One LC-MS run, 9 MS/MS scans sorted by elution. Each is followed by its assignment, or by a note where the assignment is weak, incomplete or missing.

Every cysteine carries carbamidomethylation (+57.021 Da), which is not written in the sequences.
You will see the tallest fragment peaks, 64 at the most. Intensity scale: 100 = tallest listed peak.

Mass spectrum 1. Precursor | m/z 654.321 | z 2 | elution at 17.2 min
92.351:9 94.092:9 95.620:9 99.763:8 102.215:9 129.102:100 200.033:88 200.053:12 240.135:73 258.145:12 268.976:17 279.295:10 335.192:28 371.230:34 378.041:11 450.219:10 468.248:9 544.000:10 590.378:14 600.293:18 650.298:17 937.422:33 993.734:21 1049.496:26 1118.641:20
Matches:
1) EKITADEAN[Deamidated]STK: probable
PTMs: deamidation on N9
Chemical formula: C53H90N14O24
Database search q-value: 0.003
Annotated peaks: 335.192 -> y3, 450.219 -> y4, 650.298 -> y6, 258.145 -> b2, 371.230 -> b3, 129.102 -> y1-H2O, 240.135 -> b2-H2O

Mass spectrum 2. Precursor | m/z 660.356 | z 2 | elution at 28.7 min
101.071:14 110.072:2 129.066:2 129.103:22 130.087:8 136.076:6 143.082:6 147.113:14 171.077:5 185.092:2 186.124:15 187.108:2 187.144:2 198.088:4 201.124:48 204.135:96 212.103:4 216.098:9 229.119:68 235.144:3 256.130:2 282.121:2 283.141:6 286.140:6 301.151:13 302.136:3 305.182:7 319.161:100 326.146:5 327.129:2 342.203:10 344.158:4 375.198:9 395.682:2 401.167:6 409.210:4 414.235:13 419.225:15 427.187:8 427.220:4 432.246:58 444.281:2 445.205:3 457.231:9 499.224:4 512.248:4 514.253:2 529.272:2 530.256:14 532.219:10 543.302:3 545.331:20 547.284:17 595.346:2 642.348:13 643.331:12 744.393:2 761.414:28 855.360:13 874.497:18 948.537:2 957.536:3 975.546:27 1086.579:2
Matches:
1) NTQTLTIQNTGK via the M+1 peak: confident
PTMs: none
Chemical formula: C54H95N17O21
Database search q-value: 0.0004
Annotated peaks: 147.113 -> y1, 204.135 -> y2, 305.182 -> y3, 419.225 -> y4, 547.284 -> y5, 761.414 -> y7, 874.497 -> y8, 975.546 -> y9, 216.098 -> b2, 344.158 -> b3, 445.205 -> b4, 129.103 -> y1-H2O, 130.087 -> y1-NH3, 186.124 -> y2-H2O, 187.108 -> y2-NH3, 529.272 -> y5-H2O, 530.256 -> y5-NH3, 744.393 -> y7-NH3, 957.536 -> y9-H2O, 1086.579 -> y10-NH3, 543.302 -> y10-H2O^2, 198.088 -> b2-H2O, 326.146 -> b3-H2O, 327.129 -> b3-NH3, 101.071 -> imm(Q)

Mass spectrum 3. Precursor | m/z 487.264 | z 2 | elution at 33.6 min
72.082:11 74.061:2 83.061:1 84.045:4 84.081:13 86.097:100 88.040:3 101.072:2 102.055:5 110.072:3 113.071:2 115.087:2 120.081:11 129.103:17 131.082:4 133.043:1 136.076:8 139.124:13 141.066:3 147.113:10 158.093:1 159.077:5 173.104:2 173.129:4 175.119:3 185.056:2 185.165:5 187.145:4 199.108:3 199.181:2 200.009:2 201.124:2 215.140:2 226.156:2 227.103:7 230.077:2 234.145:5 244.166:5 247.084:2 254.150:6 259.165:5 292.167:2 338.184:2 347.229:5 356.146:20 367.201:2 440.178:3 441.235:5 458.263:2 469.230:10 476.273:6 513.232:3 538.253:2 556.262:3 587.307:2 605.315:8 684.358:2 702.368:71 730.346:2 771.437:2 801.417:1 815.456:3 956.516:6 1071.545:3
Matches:
1) ASLPEEISK: confident
PTMs: none
Chemical formula: C42H72N10O16
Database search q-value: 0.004
Annotated peaks: 147.113 -> y1, 234.145 -> y2, 347.229 -> y3, 476.273 -> y4, 605.315 -> y5, 702.368 -> y6, 815.456 -> y7, 159.077 -> b2, 129.103 -> y1-H2O, 458.263 -> y4-H2O, 587.307 -> y5-H2O, 684.358 -> y6-H2O, 141.066 -> b2-H2O, 254.150 -> b3-H2O, 131.082 -> a2, 244.166 -> a3, 173.129 -> internal SL-CO, 199.108 -> internal PE-CO, 201.124 -> internal SL, 227.103 -> internal PE, 356.146 -> internal PEE, 469.230 -> internal LPEE, 556.262 -> internal PEEIS, 84.045 -> imm(E-H2O), 84.081 -> imm(K-NH3), 86.097 -> imm(L/I), 102.055 -> imm(E)

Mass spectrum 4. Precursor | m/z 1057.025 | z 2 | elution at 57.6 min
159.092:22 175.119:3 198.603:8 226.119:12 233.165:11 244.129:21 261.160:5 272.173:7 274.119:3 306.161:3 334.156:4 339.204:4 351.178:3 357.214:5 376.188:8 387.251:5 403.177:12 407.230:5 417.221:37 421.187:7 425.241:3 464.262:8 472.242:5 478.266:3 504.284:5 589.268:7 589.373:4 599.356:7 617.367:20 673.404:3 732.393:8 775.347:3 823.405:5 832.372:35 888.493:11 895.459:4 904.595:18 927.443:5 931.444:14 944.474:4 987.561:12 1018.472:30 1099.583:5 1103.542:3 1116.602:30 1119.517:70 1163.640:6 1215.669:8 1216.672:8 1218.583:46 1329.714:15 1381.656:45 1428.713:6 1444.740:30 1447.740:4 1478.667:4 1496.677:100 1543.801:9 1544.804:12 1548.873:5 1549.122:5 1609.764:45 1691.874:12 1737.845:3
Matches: unassigned

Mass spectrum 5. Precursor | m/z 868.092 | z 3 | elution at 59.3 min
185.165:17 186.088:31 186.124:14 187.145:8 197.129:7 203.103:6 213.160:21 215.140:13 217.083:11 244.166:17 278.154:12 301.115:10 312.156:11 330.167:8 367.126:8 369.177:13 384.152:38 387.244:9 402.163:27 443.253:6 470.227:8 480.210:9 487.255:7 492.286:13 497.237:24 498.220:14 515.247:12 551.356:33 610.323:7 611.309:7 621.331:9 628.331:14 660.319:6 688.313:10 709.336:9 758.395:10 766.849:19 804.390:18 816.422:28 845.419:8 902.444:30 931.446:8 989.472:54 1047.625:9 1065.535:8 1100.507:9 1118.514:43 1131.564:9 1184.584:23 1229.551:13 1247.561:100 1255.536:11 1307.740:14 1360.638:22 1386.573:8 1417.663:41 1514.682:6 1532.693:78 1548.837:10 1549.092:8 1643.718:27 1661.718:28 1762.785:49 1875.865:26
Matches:
1) NADTILVLTEN[Deamidated]GIEESGSHETLMK: confident
PTMs: deamidation on N11
Chemical formula: C109H180N28O43S
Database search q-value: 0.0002
Annotated peaks: 278.154 -> y2, 492.286 -> y4, 621.331 -> y5, 758.395 -> y6, 845.419 -> y7, 902.444 -> y8, 989.472 -> y9, 1118.514 -> y10, 1247.561 -> y11, 1360.638 -> y12, 1417.663 -> y13, 709.336 -> y13^2, 1532.693 -> y14, 766.849 -> y14^2, 1762.785 -> y16, 1875.865 -> y17, 186.088 -> b2, 301.115 -> b3, 402.163 -> b4, 515.247 -> b5, 628.331 -> b6, 1100.507 -> y10-H2O, 1229.551 -> y11-H2O, 1514.682 -> y14-H2O, 1643.718 -> y15-H2O, 384.152 -> b4-H2O, 497.237 -> b5-H2O, 498.220 -> b5-NH3, 610.323 -> b6-H2O, 611.309 -> b6-NH3, 487.255 -> a5, 185.165 -> internal LV-CO, 187.145 -> internal TI-CO, 197.129 -> internal TI-H2O, 213.160 -> internal LV, 215.140 -> internal TI, 217.083 -> internal DT, 312.156 -> internal DTI-H2O, 330.167 -> internal DTI, 443.253 -> internal DTIL

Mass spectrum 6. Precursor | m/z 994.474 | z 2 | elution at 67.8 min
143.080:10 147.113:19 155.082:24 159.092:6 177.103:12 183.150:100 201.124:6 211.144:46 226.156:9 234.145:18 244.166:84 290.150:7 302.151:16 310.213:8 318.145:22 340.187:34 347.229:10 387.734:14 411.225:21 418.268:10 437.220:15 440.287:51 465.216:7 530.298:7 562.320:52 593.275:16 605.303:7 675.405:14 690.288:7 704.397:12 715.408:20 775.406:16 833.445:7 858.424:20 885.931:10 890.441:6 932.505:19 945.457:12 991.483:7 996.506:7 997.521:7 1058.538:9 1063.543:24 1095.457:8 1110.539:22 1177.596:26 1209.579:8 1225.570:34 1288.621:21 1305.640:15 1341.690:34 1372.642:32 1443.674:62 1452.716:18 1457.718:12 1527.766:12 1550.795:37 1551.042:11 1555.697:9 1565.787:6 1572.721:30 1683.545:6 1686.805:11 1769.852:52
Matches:
1) SMPGYFQNMEQIGSALSK: probable
PTMs: none
Chemical formula: C86H134N22O28S2
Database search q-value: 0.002
Annotated peaks: 147.113 -> y1, 234.145 -> y2, 347.229 -> y3, 418.268 -> y4, 562.320 -> y6, 675.405 -> y7, 932.505 -> y9, 1063.543 -> y10, 1177.596 -> y11, 1305.640 -> y12, 1452.716 -> y13, 1769.852 -> y16, 1288.621 -> y12-NH3, 318.145 -> internal PGY, 465.216 -> internal PGYF, 593.275 -> internal PGYFQ

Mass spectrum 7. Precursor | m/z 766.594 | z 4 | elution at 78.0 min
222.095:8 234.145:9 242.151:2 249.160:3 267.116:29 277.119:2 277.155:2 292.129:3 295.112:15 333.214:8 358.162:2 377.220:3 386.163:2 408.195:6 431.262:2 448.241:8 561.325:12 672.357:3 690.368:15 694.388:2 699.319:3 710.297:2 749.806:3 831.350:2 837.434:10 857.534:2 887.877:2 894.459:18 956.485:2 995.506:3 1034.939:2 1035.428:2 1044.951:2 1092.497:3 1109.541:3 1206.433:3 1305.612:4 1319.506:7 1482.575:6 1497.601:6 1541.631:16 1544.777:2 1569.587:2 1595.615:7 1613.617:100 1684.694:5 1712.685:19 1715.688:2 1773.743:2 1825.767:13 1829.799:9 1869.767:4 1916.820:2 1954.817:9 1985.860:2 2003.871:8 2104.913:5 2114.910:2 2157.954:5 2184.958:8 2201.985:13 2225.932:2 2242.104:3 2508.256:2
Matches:
1) MYLAGYYPTSSPEDVLENTGFELDVSK + a calcium ion in place of two protons (+37.947 Da) (site open): probable
Annotated peaks: 234.145 -> y2, 333.214 -> y3, 448.241 -> y4, 561.325 -> y5, 690.368 -> y6, 837.434 -> y7, 894.459 -> y8, 995.506 -> y9, 1109.541 -> y10, 1829.799 -> y16, 2003.871 -> y18, 2104.913 -> y19, 2201.985 -> y20, 295.112 -> b2, 408.195 -> b3, 699.319 -> b6, 1613.617 -> b14, 1712.685 -> b15, 1825.767 -> b16, 1954.817 -> b17, 672.357 -> y6-H2O, 1985.860 -> y18-H2O, 2184.958 -> y20-NH3, 1092.497 -> y20-H2O^2, 1595.615 -> b14-H2O, 267.116 -> a2, 1684.694 -> a15, 242.151 -> internal LAG, 249.160 -> internal YL-CO, 277.119 -> internal FE, 277.155 -> internal YL, 292.129 -> internal AGY, 358.162 -> internal ELD

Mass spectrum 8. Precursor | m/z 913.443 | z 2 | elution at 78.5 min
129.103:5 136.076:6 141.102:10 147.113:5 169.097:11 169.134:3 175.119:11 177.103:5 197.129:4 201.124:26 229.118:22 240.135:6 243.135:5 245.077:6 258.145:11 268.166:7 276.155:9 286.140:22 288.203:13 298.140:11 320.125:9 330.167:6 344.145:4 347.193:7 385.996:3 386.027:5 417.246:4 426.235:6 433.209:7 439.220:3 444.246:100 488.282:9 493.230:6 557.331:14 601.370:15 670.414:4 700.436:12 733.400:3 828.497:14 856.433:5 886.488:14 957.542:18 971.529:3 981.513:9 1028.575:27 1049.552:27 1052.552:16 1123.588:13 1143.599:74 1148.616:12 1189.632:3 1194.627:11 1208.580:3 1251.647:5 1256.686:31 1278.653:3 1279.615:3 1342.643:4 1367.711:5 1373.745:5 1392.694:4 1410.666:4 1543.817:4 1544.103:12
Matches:
1) DLGFDEVYSELLPAEK via the M+1 peak: probable
PTMs: none
Chemical formula: C83H125N17O29
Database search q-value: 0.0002
Annotated peaks: 147.113 -> y1, 276.155 -> y2, 347.193 -> y3, 444.246 -> y4, 557.331 -> y5, 670.414 -> y6, 886.488 -> y8, 1049.552 -> y9, 1148.616 -> y10, 1392.694 -> y12, 229.118 -> b2, 286.140 -> b3, 433.209 -> b4, 129.103 -> y1-H2O, 330.167 -> y3-NH3, 426.235 -> y4-H2O, 201.124 -> a2, 258.145 -> a3, 141.102 -> internal PA-CO, 169.097 -> internal PA, 243.135 -> internal EL, 245.077 -> internal DE, 298.140 -> internal PAE, 320.125 -> internal GFD, 344.145 -> internal DEV, 493.230 -> internal YSEL, 136.076 -> imm(Y)

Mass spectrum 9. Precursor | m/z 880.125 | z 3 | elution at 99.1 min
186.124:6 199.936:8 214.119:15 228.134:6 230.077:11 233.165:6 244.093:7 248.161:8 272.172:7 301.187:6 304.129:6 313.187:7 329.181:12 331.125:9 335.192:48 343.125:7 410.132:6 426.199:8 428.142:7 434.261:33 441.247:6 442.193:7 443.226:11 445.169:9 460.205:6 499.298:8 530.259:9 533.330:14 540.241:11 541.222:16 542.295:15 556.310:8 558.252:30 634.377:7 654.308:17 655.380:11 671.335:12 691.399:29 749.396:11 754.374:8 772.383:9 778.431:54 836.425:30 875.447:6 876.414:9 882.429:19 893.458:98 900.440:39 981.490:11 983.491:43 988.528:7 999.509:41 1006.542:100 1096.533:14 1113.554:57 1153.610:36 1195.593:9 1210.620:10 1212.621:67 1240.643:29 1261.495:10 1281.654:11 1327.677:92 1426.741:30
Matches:
1) NN[Deamidated]TGGIITGAVNVVSSFIDSGTVVSTK: possible
2) N[Deamidated]NTGGIITGAVNVVSSFIDSGTVVSTK: possible
Annotated peaks, assuming the first: 248.161 -> y2, 335.192 -> y3, 434.261 -> y4, 533.330 -> y5, 634.377 -> y6, 691.399 -> y7, 778.431 -> y8, 893.458 -> y9, 1006.542 -> y10, 1153.610 -> y11, 1240.643 -> y12, 1327.677 -> y13, 1426.741 -> y14, 230.077 -> b2, 331.125 -> b3, 445.169 -> b5, 558.252 -> b6, 671.335 -> b7, 772.383 -> b8, 900.440 -> b10, 999.509 -> b11, 1113.554 -> b12, 1212.621 -> b13, 875.447 -> y9-H2O, 988.528 -> y10-H2O, 428.142 -> b5-NH3, 540.241 -> b6-H2O, 541.222 -> b6-NH3, 654.308 -> b7-NH3, 754.374 -> b8-H2O, 882.429 -> b10-H2O, 1096.533 -> b12-NH3, 1195.593 -> b13-NH3, 530.259 -> a6, 186.124 -> internal VN-CO, 214.119 -> internal VN, 228.134 -> internal GGI, 313.187 -> internal VNV, 329.181 -> internal TGGI

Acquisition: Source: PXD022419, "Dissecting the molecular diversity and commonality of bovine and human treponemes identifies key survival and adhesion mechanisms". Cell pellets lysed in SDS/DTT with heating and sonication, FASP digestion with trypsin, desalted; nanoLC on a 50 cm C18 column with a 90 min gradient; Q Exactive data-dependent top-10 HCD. Sample conditions: organism: Treponema phagedenis; material: cell pellet. Protein cleavage by trypsin. The spectra were recorded on Q Exactive.